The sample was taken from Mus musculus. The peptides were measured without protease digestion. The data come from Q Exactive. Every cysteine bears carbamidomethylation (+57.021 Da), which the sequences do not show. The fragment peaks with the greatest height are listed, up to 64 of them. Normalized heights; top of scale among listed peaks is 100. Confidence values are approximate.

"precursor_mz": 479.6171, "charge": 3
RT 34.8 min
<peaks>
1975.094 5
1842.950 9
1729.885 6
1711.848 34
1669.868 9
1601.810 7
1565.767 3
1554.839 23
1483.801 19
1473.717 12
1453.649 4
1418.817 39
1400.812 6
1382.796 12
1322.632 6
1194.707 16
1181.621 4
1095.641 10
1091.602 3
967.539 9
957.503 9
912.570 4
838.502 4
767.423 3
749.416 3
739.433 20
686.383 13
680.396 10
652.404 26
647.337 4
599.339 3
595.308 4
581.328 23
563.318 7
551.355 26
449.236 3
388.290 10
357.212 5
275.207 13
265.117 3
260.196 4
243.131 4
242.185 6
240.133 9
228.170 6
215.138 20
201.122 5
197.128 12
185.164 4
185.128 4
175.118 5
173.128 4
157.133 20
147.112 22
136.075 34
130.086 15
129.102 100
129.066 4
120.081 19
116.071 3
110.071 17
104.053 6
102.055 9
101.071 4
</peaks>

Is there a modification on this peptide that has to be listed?
No reportable modification.

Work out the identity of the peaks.
102.055 a1 | 129.102 y1-H2O | 130.086 y1-NH3 | 136.075 immonium Y | 147.112 y1 | 215.138 a2 | 243.131 b2 | 275.207 y2 | 357.212 internal VKE | 388.290 y3 | 551.355 y4 | 581.328 b5-H2O | 599.339 b5 | 652.404 y5 | 680.396 b6-H2O | 739.433 y6 | 767.423 b7-H2O | 838.502 y7 | 967.539 y8 | 1095.641 y9 | 1194.707 y10

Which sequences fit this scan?
EIVKEVSTYIKK
Posterior probability: 0.99

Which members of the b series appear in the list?
b2 and b5.

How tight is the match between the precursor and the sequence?
The error is +0.6 ppm relative to the theoretical m/z of 479.6168.

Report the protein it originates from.
Elongation factor 1-alpha 1 (Eef1a1, P10126), residues 169 to 180.

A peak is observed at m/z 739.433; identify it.
You are looking at y6 at m/z 739.433, which corresponds to the last 6 residues (STYIKK), charge 1+.